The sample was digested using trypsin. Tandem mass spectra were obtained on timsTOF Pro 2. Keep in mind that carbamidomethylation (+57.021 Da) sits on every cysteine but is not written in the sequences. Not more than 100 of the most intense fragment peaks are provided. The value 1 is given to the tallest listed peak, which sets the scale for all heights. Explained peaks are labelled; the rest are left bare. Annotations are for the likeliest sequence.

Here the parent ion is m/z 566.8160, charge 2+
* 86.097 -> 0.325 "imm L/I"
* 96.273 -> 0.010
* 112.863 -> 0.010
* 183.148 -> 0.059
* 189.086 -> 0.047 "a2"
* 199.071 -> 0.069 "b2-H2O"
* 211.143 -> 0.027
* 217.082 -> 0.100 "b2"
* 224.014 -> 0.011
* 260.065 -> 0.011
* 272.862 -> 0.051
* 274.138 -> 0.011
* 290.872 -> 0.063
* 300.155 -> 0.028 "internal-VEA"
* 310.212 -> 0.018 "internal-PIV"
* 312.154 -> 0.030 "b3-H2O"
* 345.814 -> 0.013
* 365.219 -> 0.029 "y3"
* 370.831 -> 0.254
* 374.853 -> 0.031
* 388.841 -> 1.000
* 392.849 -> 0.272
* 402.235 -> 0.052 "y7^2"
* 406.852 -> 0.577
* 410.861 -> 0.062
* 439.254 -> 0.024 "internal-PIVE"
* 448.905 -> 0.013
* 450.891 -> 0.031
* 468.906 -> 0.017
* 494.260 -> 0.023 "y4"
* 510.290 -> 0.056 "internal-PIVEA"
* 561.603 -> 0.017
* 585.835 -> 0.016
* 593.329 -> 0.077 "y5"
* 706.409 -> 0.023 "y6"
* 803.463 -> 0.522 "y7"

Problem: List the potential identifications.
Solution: DTIPIVEAFK, 99%

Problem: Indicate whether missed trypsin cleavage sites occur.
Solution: Missed cleavages: none.

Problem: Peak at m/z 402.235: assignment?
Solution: m/z 402.235 corresponds to y7^2, i.e. the last 7 residues (PIVEAFK), charge 2+.

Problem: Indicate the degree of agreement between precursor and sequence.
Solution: theoretical_mz=566.8161; error=-0.1 ppm.

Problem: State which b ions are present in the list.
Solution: b2.